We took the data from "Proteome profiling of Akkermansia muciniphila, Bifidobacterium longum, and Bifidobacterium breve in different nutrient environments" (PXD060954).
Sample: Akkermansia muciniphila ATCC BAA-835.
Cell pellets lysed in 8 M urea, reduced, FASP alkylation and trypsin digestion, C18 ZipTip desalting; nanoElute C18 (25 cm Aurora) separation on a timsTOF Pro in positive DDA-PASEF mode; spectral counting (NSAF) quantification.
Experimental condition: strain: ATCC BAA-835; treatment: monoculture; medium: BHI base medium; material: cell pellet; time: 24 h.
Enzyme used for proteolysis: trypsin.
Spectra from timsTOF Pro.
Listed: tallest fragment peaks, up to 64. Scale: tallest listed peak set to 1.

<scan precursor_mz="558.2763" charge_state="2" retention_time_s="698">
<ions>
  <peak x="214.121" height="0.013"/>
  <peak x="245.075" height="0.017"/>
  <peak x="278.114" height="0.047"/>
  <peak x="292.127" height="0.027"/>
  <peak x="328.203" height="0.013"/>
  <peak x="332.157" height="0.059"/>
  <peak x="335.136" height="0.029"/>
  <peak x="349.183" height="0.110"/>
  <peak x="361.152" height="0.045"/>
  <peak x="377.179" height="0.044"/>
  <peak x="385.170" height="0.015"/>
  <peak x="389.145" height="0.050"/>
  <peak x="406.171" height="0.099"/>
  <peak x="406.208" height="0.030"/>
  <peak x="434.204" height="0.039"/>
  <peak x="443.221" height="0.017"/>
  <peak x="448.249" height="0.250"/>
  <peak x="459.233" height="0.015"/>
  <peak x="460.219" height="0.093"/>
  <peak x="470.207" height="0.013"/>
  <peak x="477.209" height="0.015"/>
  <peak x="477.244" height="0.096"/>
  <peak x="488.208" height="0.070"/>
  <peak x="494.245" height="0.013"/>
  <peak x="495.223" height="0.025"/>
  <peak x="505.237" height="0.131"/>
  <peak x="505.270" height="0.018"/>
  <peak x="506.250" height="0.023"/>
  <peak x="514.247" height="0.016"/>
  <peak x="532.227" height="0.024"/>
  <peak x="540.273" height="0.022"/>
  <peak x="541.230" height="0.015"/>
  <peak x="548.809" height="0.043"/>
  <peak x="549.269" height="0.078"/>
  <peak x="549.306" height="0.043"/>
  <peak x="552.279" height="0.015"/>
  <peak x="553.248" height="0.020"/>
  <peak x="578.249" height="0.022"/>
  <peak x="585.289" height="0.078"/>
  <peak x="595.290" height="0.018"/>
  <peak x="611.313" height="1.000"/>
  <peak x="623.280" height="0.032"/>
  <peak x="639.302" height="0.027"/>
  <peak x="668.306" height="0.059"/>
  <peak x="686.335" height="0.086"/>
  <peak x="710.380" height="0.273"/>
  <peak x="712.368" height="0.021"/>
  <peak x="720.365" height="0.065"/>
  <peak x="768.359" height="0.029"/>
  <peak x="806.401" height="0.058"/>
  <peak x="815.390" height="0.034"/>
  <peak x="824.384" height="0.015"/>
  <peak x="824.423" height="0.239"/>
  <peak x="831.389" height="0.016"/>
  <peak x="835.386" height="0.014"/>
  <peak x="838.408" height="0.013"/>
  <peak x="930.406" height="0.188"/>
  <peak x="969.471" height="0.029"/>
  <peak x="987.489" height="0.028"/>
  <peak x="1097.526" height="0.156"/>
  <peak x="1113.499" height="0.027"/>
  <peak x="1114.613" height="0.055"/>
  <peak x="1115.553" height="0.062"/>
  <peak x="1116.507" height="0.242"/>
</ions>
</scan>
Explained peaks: 349.18 -> y3 +SSR, 448.25 -> y4 +V, 611.31 -> y5 +Y, 710.38 -> y6 +V, 824.42 -> y7 +N, 987.49 -> y8 +Y, 494.25 -> y8^2, 292.13 -> b3 +AGY, 406.17 -> b4 +N, 505.24 -> b5 +V, 668.31 -> b6 +Y, 332.16 -> y3-17, 806.40 -> y7-18, 969.47 -> y8-18, 514.25 -> y9-17^2, 389.15 -> b4-17, 488.21 -> b5-17, 477.24 -> a5, 549.27 -> prec-18^2, 278.11 -> int. YN, 335.14 -> int. GYN, 377.18 -> int. YNV, 434.20 -> int. GYNV
Candidate: AGYNVYVSSR
Match probability: 99%
Modified residues: none | Molecular formula: C49H74N14O16 | Backbone bonds with an ion: 6 of 9 | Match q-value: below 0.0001 | From protein: ATP phosphoribosyltransferase (hisG, B2UR48) | Taxon: Akkermansia muciniphila | Observed mass: 1114.538 Da